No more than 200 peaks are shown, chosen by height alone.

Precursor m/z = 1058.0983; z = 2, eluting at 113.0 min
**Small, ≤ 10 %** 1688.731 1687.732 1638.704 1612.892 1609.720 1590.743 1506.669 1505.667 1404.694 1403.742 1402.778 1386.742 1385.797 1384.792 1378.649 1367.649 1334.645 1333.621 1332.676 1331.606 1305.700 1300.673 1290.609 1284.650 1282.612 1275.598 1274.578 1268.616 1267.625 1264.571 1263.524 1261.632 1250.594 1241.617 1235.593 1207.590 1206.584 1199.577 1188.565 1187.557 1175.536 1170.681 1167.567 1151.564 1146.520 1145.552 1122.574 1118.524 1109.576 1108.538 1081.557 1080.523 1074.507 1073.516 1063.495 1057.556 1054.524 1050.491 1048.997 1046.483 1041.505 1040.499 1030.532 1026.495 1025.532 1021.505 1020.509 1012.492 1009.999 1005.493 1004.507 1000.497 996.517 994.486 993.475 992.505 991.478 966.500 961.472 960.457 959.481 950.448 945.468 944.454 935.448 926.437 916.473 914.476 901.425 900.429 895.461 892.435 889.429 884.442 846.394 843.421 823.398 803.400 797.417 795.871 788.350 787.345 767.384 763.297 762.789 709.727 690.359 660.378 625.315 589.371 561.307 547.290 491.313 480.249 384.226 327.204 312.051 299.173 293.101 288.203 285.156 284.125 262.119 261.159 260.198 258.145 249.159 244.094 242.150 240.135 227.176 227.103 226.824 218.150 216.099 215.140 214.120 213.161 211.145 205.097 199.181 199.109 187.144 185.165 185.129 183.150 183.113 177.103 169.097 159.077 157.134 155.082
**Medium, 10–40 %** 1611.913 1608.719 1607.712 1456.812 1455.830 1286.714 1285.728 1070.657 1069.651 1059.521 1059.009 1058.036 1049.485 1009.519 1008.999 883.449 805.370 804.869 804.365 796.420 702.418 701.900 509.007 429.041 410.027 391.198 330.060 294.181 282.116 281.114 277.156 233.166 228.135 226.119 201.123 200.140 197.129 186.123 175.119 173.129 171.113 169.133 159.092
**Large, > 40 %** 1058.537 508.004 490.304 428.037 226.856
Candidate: YINIGVAVDTPNGLVVPVFK [99%]
Modifications: none
Chemical formula: C100H159N23O27
Precursor error: +2.1 ppm
Share of listed intensity explained: 11%
Taxon: Escherichia coli
Observed mass: 2114.182 Da
Annotated peaks:
y4	490.30
b3	391.20
y14	1455.83
y12	1285.73
y16	1611.91
y10	1069.65
y2	294.18
y10 M+1	1070.66
b2	277.16
y13	1384.79
a2	249.16
y13 M+1	1385.80
y5	589.37
b6	660.38
b5	561.31
y11	1170.68

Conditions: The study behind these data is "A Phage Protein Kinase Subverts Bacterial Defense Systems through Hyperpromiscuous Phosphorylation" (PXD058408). Source organism: Escherichia coli. Enzyme used for proteolysis: trypsin. Precursors were fragmented using HCD.